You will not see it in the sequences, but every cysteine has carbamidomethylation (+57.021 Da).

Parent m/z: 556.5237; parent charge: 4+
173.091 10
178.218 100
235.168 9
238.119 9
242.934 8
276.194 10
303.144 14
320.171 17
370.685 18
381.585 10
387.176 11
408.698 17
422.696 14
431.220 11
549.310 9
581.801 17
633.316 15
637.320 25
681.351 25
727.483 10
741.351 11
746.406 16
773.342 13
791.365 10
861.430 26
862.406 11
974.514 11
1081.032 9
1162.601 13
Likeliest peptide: TK[GG]SDSGTAAQTSLDIDKNEK (0.90)
Modified residues: a diglycine remnant of ubiquitin on K2
Molecular formula: C89H151N27O39
Calculated mass: 2222.0662 Da
Mass error: -0.2 ppm
Share of listed intensity explained: 48%
Bond coverage: 8 of 19
Organism: Homo sapiens
Observed mass: 2222.066 Da
Residues whose order the peaks leave open: T1-S3, D4-T7, A9-Q10, T11-S12, D16-K20
Ion assignments:
  173.091 int(TA)
  387.176 b7-H2O^2
  422.696 b8-H2O^2
  431.220 b3
  581.801 y10^2
  633.316 y5
  637.320 y11-NH3^2
  681.351 y12^2
  746.406 y6
  773.342 b7-H2O
  791.365 b7
  861.430 y7
  862.406 b8
  974.514 y8
  1162.601 y10

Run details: The sample was taken from Homo sapiens. Recorded for this sample: strain: HEK293T; material: cells; genotype: mysterin ATPase mutant (K2426A/K2775A) overexpression; extract: K-ε-GG ubiquitin remnant peptide enrichment. The digest was prepared with trypsin. Instrument: Orbitrap Fusion Lumos (fragmentation by HCD).